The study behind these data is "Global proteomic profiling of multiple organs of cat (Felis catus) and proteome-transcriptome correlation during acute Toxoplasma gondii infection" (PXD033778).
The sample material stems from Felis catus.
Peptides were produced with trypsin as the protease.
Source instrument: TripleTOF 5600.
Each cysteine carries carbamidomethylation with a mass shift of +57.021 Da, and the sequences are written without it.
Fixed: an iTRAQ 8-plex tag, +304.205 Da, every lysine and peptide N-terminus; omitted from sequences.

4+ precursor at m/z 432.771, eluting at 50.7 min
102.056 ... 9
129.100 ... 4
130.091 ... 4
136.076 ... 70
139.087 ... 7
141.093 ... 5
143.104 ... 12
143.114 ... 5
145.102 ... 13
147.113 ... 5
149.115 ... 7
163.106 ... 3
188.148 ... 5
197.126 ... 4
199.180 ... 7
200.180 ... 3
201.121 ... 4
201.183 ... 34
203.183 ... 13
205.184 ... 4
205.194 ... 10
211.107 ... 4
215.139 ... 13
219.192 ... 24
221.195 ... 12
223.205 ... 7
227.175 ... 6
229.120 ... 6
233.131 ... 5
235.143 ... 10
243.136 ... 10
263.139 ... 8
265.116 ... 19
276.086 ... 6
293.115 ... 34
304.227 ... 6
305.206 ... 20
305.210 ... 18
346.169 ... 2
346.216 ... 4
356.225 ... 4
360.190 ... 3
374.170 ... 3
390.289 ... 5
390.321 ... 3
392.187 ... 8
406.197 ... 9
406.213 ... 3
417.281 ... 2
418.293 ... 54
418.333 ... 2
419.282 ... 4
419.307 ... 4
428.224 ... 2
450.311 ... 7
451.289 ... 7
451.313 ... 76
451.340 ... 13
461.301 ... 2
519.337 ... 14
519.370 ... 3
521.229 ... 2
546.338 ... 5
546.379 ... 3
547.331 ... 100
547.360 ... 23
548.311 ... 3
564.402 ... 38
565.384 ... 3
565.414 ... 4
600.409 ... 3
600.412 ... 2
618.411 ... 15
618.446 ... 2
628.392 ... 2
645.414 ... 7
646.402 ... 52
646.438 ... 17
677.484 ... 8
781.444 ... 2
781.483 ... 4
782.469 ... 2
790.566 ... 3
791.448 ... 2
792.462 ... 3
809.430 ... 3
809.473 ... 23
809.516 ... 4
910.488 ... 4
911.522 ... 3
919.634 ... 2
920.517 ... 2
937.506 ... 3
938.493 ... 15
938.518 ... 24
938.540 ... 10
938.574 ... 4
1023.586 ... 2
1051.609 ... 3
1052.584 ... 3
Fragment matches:
451.313: y1 +K
564.402: y2 +L
677.484: y3 +L
790.566: y4 +L
418.293: b1 +L
547.331: b2 +E
646.402: b3 +V
809.473: b4 +Y
938.518: b5 +E
1051.609: b6 +L
628.392: b3-H2O
791.448: b4-H2O
920.517: b5-H2O
519.337: a2
618.411: a3
199.180: int(LL-CO)
227.175: int(LL)
235.143: int(VY-CO)
263.139: int(VY)
265.116: int(YE-CO)
293.115: int(YE)
406.197: int(YEL)
102.056: imm. E
136.076: imm. Y
305.210: cleaved tag
Putative peptide: LEVYELLLK
Confidence in the match: 99%
Not ruled out: n/a
Theoretical neutral mass: 1727.0694 Da; Share of listed intensity explained: 56%; Backbone bonds with an ion: 8 of 8; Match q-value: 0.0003; Protein match: Inter-alpha-trypsin inhibitor heavy chain 4 (ITIH4, A0ABI7XZM6); Residues: 209-217; Precursor neutral mass: 1727.055 Da